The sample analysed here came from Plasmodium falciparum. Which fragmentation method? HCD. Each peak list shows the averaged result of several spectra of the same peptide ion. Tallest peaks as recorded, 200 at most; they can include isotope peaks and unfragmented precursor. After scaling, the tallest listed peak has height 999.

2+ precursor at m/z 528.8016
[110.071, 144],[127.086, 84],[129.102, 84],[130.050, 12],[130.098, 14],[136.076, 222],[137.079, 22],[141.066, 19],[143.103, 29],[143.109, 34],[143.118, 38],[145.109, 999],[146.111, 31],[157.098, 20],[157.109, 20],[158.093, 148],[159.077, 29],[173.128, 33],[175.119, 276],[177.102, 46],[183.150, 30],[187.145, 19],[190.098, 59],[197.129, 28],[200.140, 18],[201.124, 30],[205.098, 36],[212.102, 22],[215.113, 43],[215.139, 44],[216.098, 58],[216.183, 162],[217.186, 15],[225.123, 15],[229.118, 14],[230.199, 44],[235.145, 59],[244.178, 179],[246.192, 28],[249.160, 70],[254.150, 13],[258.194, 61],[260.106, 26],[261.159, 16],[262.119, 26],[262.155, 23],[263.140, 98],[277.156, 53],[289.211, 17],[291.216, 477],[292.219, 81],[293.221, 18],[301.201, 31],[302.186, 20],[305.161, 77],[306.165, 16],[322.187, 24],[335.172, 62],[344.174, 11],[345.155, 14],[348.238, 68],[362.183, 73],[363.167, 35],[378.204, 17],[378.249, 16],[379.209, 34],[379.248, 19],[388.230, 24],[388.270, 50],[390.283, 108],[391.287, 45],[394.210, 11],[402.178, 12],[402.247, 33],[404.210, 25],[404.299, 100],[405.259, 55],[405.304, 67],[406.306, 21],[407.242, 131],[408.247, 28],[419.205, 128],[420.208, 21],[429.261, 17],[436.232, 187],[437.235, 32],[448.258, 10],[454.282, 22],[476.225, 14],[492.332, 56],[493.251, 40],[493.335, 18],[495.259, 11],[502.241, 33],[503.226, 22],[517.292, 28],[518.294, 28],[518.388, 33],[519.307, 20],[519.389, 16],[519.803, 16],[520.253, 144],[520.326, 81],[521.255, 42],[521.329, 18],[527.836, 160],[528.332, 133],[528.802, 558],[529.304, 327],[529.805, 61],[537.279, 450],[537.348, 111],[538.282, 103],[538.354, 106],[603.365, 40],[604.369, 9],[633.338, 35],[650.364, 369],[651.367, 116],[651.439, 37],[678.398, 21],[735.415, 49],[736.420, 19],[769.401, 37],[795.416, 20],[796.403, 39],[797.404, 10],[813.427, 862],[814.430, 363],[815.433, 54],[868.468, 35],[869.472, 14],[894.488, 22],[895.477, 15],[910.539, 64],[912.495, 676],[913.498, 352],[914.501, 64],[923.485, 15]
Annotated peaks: {"175.119": "y1", "322.187": "y2", "379.209": "y3", "436.232": "y4", "537.279": "y5", "650.364": "y6", "813.427": "y7", "244.178": "b1", "407.242": "b2", "520.326": "b3", "678.398": "b5", "735.415": "b6", "157.109": "y1-H2O", "158.093": "y1-NH3", "305.161": "y2-NH3", "362.183": "y3-NH3", "419.205": "y4-NH3", "520.253": "y5-NH3", "633.338": "y6-NH3", "795.416": "y7-H2O", "796.403": "y7-NH3", "603.365": "b4-H2O", "216.183": "a1", "379.248": "a2", "492.332": "a3", "528.802": "parent^2+", "141.066": "int TG-H2O", "159.077": "int TG", "177.102": "int GF-CO", "187.145": "int IT-CO", "197.129": "int IT-H2O", "205.098": "int GF", "215.139": "int IT", "216.098": "int TGG", "249.160": "int YI-CO", "262.119": "int GGF", "277.156": "int YI", "363.167": "int TGGF", "378.204": "int YIT", "136.076": "immonium Y", "145.109": "whole tag", "137.079": "immonium Y isotope", "146.111": "whole tag isotope", "217.186": "a1 isotope", "306.165": "y2-NH3 isotope", "408.247": "b2 isotope", "420.208": "y4-NH3 isotope", "437.235": "y4 isotope", "493.335": "a3 isotope", "521.255": "y5-NH3 isotope", "521.329": "b3 isotope", "529.304": "parent^2+ isotope", "529.805": "parent^2+ 2nd isotope", "538.282": "y5 isotope", "604.369": "b4-H2O isotope", "651.367": "y6 isotope", "736.420": "b6 isotope", "797.404": "y7-NH3 isotope", "814.430": "y7 isotope", "815.433": "y7 2nd isotope"}
Putative peptide: [iTRAQ4plex]-VYITGGFR (0.99)
Modified residues: an iTRAQ 4-plex tag on the N-terminus | Formula: C47[13C]3H77N12[15N]O12 | Calculated monoisotopic mass: 1055.5886 Da | Bond coverage: 7 of 7 | Residues the ladder does not order: none